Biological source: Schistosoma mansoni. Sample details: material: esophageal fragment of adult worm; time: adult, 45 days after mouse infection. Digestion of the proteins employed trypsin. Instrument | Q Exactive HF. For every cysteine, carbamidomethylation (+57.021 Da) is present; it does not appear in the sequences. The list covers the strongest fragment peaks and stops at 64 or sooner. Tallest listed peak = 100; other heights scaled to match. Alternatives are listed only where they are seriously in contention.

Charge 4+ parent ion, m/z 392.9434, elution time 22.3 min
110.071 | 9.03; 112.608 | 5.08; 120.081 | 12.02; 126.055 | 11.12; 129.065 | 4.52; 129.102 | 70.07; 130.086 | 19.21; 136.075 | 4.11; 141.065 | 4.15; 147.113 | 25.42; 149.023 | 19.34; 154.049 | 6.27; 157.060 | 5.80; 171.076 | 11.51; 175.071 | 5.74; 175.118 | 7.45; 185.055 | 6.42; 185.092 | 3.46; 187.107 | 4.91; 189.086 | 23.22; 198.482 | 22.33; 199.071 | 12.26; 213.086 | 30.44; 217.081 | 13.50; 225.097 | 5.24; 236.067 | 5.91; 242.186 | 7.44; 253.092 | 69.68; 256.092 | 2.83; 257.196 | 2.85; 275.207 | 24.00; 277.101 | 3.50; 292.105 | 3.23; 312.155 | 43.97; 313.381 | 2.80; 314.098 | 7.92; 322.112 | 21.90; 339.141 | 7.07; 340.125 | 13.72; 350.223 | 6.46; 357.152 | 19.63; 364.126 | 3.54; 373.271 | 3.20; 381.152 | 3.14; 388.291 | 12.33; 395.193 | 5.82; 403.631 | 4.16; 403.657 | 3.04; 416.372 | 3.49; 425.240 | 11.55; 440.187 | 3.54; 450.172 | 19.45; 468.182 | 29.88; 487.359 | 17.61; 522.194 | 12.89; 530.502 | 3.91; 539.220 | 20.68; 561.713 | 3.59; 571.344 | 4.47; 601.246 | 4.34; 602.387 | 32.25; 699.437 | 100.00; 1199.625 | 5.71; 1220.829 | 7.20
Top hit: DHSQADSEPDVIKK, probability 0.99
Modified residues: none | Elemental formula: C65H105N19O26 | Calculated mass: 1567.7478 Da | Explained intensity: 73% | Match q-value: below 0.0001 | Observed mass: 1567.744 Da
Peak identities: 699.44 = y6, 129.10 = y1-H2O, 253.09 = b2, 312.16 = internal-PDV, 602.39 = y5, 213.09 = internal-PD, 468.18 = b4, 147.11 = y1, 275.21 = y2, 189.09 = internal-SE-CO, 322.11 = b3-H2O, 539.22 = b5, 450.17 = b4-H2O, 130.09 = y1-NH3, 487.36 = y4, 340.13 = b3, 217.08 = internal-SE, 522.19 = b5-NH3, 388.29 = y3, 199.07 = internal-SE-H2O, 425.24 = internal-PDVI, 110.07 = imm. H, 242.19 = internal-IK, 350.22 = y6 2+, 225.10 = a2, 440.19 = a4, 185.09 = internal-PD-CO, 257.20 = y2-H2O